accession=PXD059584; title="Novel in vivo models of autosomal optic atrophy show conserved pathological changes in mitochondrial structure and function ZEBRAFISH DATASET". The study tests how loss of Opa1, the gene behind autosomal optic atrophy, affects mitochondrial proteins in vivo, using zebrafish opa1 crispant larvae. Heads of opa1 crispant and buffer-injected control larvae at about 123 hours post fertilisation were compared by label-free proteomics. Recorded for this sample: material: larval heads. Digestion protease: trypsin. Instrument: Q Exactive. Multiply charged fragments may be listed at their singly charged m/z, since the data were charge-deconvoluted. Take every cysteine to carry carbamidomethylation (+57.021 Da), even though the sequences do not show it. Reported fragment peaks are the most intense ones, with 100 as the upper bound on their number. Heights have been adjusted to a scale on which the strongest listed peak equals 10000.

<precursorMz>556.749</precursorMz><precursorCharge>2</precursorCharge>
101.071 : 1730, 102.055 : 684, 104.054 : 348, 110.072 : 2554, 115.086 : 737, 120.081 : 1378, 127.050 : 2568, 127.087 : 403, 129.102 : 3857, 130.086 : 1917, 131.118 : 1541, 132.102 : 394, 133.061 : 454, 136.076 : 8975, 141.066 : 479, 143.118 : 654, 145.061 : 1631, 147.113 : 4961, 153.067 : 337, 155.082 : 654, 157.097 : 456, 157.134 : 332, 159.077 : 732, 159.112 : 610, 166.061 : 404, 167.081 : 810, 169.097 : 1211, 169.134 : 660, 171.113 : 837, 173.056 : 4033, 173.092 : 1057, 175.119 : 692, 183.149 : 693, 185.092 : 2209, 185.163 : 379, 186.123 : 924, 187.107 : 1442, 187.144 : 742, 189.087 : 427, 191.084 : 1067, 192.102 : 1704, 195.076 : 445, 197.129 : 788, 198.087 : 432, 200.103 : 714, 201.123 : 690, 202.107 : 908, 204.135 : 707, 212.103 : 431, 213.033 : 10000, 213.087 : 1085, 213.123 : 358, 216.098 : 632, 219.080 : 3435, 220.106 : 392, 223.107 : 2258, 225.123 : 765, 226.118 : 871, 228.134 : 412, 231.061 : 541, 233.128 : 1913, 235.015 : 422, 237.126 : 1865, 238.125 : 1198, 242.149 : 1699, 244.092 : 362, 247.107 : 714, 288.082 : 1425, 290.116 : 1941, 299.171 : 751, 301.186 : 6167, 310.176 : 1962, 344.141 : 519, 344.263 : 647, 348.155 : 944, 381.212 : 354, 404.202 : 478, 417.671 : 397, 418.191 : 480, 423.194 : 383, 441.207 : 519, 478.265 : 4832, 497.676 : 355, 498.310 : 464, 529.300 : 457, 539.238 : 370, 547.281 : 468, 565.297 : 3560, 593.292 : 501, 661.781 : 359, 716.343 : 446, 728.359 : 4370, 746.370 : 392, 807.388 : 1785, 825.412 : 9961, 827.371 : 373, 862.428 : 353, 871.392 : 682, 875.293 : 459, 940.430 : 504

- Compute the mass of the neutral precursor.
  1111.483 Da. Working: subtract the proton mass 1.00728 from the m/z, then multiply by 2.

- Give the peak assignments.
  m/z 147.11: y(1)
m/z 310.18: y(2)
m/z 381.21: y(3)
m/z 478.27: y(4)
m/z 565.30: y(5)
m/z 728.36: y(6)
m/z 825.41: y(7)
m/z 173.06: b(2)
m/z 288.08: b(3)
m/z 129.10: y(1)-H2O
m/z 130.09: y(1)-NH3
m/z 547.28: y(5)-H2O
m/z 404.20: y(7)-H2O^2
m/z 145.06: a(2)
m/z 348.16: int(PYS)
m/z 136.08: imm Y

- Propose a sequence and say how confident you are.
  1. GDDPYSPAYK (0.99)

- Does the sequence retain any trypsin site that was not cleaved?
  None present.

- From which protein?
  Thrombospondin-1 (thbs1b, F1QL35), residues 50 to 59.

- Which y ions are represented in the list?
  y1, y2, y3, y4, y5, y6 and y7.

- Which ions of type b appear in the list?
  b2 and b3.